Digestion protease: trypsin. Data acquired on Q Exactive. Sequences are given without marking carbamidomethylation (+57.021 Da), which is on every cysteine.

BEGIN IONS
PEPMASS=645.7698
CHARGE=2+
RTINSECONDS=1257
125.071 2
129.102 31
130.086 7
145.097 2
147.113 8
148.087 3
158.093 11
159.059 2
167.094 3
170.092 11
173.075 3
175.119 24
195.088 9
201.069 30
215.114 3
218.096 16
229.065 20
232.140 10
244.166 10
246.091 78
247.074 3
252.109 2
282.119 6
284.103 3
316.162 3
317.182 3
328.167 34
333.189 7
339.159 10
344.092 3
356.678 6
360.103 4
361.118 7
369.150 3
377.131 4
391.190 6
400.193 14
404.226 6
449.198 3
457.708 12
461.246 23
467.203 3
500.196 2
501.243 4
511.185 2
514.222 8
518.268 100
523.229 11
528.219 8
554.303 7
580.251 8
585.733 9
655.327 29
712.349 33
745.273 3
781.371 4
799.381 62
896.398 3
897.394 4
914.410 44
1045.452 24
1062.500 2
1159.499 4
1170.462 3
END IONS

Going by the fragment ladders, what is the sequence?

With m/z 645.7698 and charge 2+, the precursor has a neutral mass of 1289.525 Da.

y series, C-terminal residue first, counted from water plus a proton (19.018):
y1 175.119: +156.101 = R
y2 232.140: +57.021 = G
y3 333.189: +101.049 = T
y4 404.226: +71.037 = A
y5 461.246: +57.020 = G
y6 518.268: +57.022 = G
y7 655.327: +137.059 = H
y8 712.349: +57.022 = G
y9 799.381: +87.032 = S
y10 914.410: +115.029 = D
y11 1045.452: +131.042 = M
y12 1159.499: +114.047 = N
Step from the final y ion to the whole peptide (MH+): 131.03 = M

Take a proton (1.007) as the start and read the b series from the N-terminus:
b2 246.091: +245.084 = tentatively M + N, order unknown
b3 377.131: +131.040 = M

With a calculated mass of 1289.524 Da, MNMDSGHGGATGR is the matched peptide.

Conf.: confident, 99%
Peak labels:
ion	m/z
y1	175.119
y2	232.140
y3	333.189
y4	404.226
y5	461.246
y6	518.268
y7	655.327
y7²⁺	328.167
y8	712.349
y8²⁺	356.678
y9	799.381
y9²⁺	400.193
y10	914.410
y10²⁺	457.708
y11	1045.452
y11²⁺	523.229
y12	1159.499
y12²⁺	580.251
b2	246.091
b3	377.131
y1-NH3	158.093
y2-NH3	215.114
y3-NH3	316.162
y6-NH3	501.243
y9-H2O	781.371
y9-H2O²⁺	391.190
y10-H2O	896.398
y10-NH3²⁺	449.198
y11-H2O²⁺	514.222
b2-NH3	229.065
b3-NH3	360.103
a2	218.096
int(GH-CO)	167.094
int(GH)	195.088
int(MD)	247.074
int(GHG)	252.109
int(SGH)	282.119
int(NMD)	361.118
y10-H2O iso1	897.394